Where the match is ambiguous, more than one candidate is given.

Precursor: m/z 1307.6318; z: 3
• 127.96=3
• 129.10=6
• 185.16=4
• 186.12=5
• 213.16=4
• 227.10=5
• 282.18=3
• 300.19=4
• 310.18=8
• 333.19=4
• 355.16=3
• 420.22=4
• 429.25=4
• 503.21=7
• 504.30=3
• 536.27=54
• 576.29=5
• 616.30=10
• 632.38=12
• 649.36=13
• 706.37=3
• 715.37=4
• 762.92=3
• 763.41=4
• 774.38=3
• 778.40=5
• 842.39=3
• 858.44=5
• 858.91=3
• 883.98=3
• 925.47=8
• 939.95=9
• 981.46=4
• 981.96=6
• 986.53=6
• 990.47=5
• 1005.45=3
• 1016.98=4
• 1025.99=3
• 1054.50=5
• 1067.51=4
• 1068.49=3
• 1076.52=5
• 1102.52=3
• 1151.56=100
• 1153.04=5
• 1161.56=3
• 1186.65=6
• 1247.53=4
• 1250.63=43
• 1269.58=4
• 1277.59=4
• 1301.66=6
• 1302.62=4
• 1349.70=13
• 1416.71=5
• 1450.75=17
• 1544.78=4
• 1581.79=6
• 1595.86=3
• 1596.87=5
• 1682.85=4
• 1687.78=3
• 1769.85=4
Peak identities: 310.18 y2, 536.27 y4, 649.36 y5, 778.40 y6, 925.47 y7, 1151.56 y9, 576.29 y9²⁺, 1250.63 y10, 1349.70 y11, 1450.75 y12, 1581.79 y13, 1682.85 y14, 213.16 b2, 300.19 b3, 632.38 b6, 986.53 b9, 1186.65 b11, 1416.71 b13, 939.95 b17²⁺, 990.47 b18²⁺, 1025.99 b19²⁺, 1076.52 b20²⁺, 129.10 y1-H2O, 282.18 b3-H2O, 429.25 b4-H2O, 981.46 b18-H2O²⁺, 981.96 b18-NH3²⁺, 1016.98 b19-H2O²⁺, 1067.51 b20-H2O²⁺, 1161.56 b22-H2O²⁺, 1277.59 b24-H2O²⁺, 185.16 a2, 186.12 GK internal, 227.10 PE internal, 333.19 FGK internal, 355.16 PEQ internal, 420.22 SFGK internal, 503.21 PEFE internal, 616.30 PEFEL internal
Candidates:
1. VLSFGKPEQSLDDQGNYTATSTMTVVPEFELPEYK | 0.99
Elemental formula: C175H266N40O60S
Explained intensity: 82%
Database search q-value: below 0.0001
Source protein: Trigger factor (tig, B2UQZ3)
Location: 87-121
Species: Akkermansia muciniphila
Precursor neutral mass: 3919.874 Da
Order taken from the database: V1-L2, F4-K6, P7-Q9, S10-L11, Q14-Y17, P27-E28, P32-E33, Y34-K35

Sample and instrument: The biological source of the sample is Akkermansia muciniphila ATCC BAA-835. Sample details: strain: MucT (ATCC BAA-835); material: cells; medium: basal medium; treatment: vehicle control; time: 21 h. The protein sample was treated with trypsin for digestion. Instrument: Orbitrap Exploris 480, HCD.